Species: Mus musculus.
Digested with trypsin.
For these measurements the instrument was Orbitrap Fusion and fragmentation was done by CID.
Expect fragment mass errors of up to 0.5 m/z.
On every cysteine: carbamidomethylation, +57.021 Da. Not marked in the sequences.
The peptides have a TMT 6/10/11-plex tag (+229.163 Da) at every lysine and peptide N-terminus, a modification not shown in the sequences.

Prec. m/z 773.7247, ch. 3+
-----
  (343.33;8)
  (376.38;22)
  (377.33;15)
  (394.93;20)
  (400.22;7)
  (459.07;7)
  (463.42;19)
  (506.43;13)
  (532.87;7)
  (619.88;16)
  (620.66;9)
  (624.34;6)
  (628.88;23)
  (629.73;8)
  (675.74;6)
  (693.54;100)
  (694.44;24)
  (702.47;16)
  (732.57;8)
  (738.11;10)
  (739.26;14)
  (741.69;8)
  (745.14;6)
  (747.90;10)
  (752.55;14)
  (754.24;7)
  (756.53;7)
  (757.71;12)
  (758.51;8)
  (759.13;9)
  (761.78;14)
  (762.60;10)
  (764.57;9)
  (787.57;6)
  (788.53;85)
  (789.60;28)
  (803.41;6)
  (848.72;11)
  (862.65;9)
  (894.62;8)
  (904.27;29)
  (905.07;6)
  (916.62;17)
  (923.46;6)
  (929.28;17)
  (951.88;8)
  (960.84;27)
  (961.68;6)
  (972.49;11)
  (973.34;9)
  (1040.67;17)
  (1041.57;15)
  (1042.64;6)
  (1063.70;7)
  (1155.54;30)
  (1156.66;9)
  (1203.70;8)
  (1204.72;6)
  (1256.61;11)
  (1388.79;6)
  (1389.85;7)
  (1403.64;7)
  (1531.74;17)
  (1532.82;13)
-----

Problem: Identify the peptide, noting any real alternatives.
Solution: SGEDYTCITFQPDLSK (0.99)

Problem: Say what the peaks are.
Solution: 376.38 = y1, 394.93 = y5^2+, 459.07 = y6^2+, 463.42 = y2, 619.88 = b9-18^2+, 628.88 = b9^2+, 693.54 = b10-18^2+, 702.47 = b10^2+, 788.53 = y5, 789.60 = y5 13C, 916.62 = y6, 929.28 = b14^2+, 972.49 = b15^2+, 1063.70 = y7, 1155.54 = b8, 1156.66 = b8 13C, 1256.61 = b9, 1403.64 = b10, 1531.74 = b11, 1532.82 = b11 13C

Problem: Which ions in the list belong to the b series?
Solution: b8, b9, b10, b11, b14 and b15.

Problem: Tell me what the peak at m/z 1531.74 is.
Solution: The m/z 1531.74 peak is b11, meaning the first 11 residues (SGEDYTCITFQ), charge 1+.